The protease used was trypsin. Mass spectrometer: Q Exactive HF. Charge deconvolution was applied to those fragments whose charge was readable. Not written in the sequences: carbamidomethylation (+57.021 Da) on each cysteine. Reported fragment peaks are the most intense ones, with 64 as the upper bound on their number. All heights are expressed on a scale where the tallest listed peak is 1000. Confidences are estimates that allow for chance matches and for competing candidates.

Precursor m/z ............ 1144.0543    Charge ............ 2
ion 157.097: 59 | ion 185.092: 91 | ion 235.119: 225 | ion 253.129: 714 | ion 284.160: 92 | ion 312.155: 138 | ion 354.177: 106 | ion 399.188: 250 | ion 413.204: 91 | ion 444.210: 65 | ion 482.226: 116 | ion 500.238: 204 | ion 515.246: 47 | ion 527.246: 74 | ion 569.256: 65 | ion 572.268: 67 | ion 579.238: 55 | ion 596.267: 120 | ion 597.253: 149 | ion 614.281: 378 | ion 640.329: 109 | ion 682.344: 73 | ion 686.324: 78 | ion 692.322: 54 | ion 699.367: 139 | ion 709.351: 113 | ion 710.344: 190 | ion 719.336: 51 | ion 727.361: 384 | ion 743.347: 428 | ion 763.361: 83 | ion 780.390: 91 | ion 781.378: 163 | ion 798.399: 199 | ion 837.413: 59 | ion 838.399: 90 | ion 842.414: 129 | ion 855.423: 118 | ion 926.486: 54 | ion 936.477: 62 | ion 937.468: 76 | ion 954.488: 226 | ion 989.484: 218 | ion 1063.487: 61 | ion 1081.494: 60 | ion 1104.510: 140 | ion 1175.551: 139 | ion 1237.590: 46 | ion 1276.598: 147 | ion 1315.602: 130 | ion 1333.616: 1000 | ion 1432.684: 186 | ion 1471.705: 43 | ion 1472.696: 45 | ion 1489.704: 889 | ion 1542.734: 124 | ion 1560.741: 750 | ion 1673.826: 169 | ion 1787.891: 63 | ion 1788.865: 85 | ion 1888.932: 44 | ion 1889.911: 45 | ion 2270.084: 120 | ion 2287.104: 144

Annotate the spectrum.
253.129 (y2), 354.177 (y3), 686.324 (y6), 743.347 (y7), 842.414 (y8), 989.484 (y9), 1104.510 (y10), 1175.551 (y11), 1276.598 (y12), 1333.616 (y13), 1432.684 (y14), 1489.704 (y15), 1560.741 (y16), 1673.826 (y17), 837.413 (y17²⁺), 1888.932 (y19), 185.092 (b2), 284.160 (b3), 399.188 (b4), 500.238 (b5), 614.281 (b6), 727.361 (b7), 798.399 (b8), 855.423 (b9), 954.488 (b10), 235.119 (y2-H2O), 1315.602 (y13-H2O), 1471.705 (y15-H2O), 1542.734 (y16-H2O), 482.226 (b5-H2O), 596.267 (b6-H2O), 597.253 (b6-NH3), 709.351 (b7-H2O), 780.390 (b8-H2O), 781.378 (b8-NH3), 838.399 (b9-NH3), 936.477 (b10-H2O), 937.468 (b10-NH3), 157.097 (a2), 699.367 (a7), 2287.104 (prec), 312.155 (internal-PVD), 413.204 (internal-PVDT), 444.210 (internal-DTNL), 527.246 (internal-PVDTN), 640.329 (internal-PVDTNL), 1472.696 (y15-H2O iso1)

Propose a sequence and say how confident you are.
{"SPVDTNLAGVGTADFVGANFTPH": "99%"}

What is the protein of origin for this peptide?
AT-hook motif nuclear-localized protein 3 (AHL3, Q9SB31), residues 147 to 169 (shared; other genes: 2).

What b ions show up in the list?
b2, b3, b4, b5, b6, b7, b8, b9 and b10.

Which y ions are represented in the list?
y2, y3, y6, y7, y8, y9, y10, y11, y12, y13, y14, y15, y16, y17 and y19.

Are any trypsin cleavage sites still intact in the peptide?
Missed sites: 0.